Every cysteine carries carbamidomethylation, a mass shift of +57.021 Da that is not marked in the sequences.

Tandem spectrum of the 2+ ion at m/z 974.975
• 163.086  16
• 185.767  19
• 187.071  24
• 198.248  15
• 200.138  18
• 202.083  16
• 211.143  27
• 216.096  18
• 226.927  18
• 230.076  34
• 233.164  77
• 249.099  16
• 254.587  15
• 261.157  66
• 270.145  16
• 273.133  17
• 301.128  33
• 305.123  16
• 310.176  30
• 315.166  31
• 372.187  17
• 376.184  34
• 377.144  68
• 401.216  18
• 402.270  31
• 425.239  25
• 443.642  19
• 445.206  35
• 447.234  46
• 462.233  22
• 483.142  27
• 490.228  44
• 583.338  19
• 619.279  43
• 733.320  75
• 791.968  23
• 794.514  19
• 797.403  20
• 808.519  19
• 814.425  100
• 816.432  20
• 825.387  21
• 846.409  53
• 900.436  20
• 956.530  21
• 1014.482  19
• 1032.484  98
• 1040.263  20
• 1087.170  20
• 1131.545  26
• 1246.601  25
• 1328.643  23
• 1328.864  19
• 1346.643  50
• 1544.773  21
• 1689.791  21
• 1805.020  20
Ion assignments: 310.176 [y_2 +YK] | 447.234 [y_3 +H] | 619.279 [y_5 +GD] | 733.320 [y_6 +N] | 846.409 [y_7 +I] | 1032.484 [y_8 +W] | 1131.545 [y_9 +V] | 1346.643 [y_11 +TN] | 261.157 [b_2 +IF] | 376.184 [b_3 +D] | 490.228 [b_4 +N] | 1014.482 [y_8-H2O] | 1328.643 [y_11-H2O] | 900.436 [b_8-NH3] | 233.164 [a_2] | 462.233 [a_4] | 202.083 [int DN-CO] | 216.096 [int TN] | 230.076 [int DN] | 273.133 [int HY-CO] | 301.128 [int HY] | 315.166 [int TNV] | 377.144 [int FDN]
Sequence: IFDNITNVWINGDHYK, probability 99%
Modified residues: none; Bonds covered: 11 of 15; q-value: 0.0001; Protein match: Uronate isomerase (uxaC, A5FC03); Protein positions: 48-63; Protein's organism: Flavobacterium johnsoniae; Neutral mass: 1947.935 Da; Residues whose order the peaks leave open: I1-F2, T6-N7, G12-D13, Y15-K16

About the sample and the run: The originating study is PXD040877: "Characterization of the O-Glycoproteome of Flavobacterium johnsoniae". The sample was obtained from Flavobacterium johnsoniae UW101. Sample conditions: strain: UW101; material: soluble fraction; extract: SDS-PAGE gel bands, trypsin digest. Protein cleavage by trypsin. Instrument | Orbitrap Fusion Lumos.